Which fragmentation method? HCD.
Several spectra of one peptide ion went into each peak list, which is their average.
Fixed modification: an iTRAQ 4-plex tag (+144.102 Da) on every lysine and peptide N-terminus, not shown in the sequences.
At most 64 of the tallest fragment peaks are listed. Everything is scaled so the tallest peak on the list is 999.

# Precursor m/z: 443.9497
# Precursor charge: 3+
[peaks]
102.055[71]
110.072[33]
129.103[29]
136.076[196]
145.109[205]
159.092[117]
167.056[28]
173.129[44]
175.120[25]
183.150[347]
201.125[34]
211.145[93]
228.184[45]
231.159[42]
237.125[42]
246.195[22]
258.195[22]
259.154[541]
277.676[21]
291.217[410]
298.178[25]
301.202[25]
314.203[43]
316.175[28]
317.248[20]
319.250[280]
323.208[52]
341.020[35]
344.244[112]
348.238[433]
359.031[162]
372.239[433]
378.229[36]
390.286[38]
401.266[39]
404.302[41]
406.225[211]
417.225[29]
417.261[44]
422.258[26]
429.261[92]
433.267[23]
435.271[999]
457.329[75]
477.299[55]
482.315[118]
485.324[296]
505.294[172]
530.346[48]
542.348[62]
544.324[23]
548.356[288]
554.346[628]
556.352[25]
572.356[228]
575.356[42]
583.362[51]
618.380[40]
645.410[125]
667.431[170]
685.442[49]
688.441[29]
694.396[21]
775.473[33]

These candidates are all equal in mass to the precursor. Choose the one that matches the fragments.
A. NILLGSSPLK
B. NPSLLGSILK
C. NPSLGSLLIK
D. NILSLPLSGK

D, i.e. NILSLPLSGK.

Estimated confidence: 0.99
Ion assignments:
291.22  y1
348.24  y2
435.27  y3
548.36  y4
645.41  y5
323.21  y5++
259.15  b1
372.24  b2
485.32  b3
572.36  b4
685.44  b5
417.26  y3-H2O
530.35  y4-H2O
314.20  y5-H2O++
554.35  b4-H2O
667.43  b5-H2O
231.16  a1
344.24  a2
457.33  a3
173.13  int(LS-CO)
183.15  int(LP-CO)
201.13  int(LS)
211.15  int(LP)
298.18  int(SLP)
145.11  intact tag